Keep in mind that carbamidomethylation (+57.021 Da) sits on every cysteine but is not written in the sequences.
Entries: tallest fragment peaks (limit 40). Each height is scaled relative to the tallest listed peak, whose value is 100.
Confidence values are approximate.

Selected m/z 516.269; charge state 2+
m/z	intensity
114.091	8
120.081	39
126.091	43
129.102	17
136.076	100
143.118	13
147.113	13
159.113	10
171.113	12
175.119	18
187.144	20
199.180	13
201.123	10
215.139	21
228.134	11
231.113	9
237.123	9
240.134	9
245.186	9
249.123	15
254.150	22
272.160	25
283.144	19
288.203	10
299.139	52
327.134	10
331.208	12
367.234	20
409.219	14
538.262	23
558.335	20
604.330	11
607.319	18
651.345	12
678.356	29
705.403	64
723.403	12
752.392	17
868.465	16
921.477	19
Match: YYFNIVGR [confident, 99%]
PTMs: none | Theoretical neutral mass: 1030.5236 Da | Cleavages seen: 5 of 7 | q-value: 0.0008 | Stretches of unproven order: N4-I5, V6-G7
Marked peaks: [(120.081, "immonium F"), (136.076, "immonium Y"), (175.119, "y1"), (228.134, "NI internal"), (299.139, "a2"), (327.134, "b2"), (331.208, "y3"), (538.262, "YFNI internal"), (558.335, "y5"), (705.403, "y6"), (868.465, "y7")]

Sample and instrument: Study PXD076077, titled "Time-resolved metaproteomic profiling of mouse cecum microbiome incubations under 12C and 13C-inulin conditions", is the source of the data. The proteins underwent trypsin digestion. MS/MS on Orbitrap Fusion, fragmentation by HCD.